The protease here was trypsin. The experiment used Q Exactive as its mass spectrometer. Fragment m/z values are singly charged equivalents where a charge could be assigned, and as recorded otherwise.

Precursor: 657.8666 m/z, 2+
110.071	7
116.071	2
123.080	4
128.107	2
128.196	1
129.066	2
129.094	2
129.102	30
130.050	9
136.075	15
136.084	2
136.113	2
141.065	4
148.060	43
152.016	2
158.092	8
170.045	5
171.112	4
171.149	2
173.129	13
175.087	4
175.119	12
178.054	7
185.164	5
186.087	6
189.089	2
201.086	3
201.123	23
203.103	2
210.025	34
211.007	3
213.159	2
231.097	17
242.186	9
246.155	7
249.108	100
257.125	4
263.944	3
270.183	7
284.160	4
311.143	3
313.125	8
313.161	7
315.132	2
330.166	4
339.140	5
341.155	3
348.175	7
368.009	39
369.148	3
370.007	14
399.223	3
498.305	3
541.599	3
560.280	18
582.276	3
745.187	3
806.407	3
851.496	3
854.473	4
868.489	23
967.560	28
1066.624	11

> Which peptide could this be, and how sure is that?
LKQQAEGLVVTE
Confidence in the match: confident
Other possibilities: none found

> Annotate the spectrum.
148.060 (y1), 249.108 (y2), 348.175 (y3), 242.186 (b2), 498.305 (b4), 868.489 (b8), 967.560 (b9), 1066.624 (b10), 130.050 (y1-H2O), 231.097 (y2-H2O), 330.166 (y3-H2O), 171.112 (int. GL), 173.129 (int. VT-CO), 185.164 (int. LV-CO), 201.086 (int. AE), 201.123 (int. VT), 213.159 (int. LV), 257.125 (int. QQ), 270.183 (int. GLV), 399.223 (int. EGLV)

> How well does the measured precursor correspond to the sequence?
Calculation gives m/z 657.8668, hence an error of -0.3 ppm.

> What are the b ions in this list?
b2, b4, b8, b9 and b10.

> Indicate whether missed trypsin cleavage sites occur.
n = 1; after K2.

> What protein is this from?
Small ribosomal subunit protein bS1 (rpsA, P46228, Synechococcus sp.), residues 296 to 307.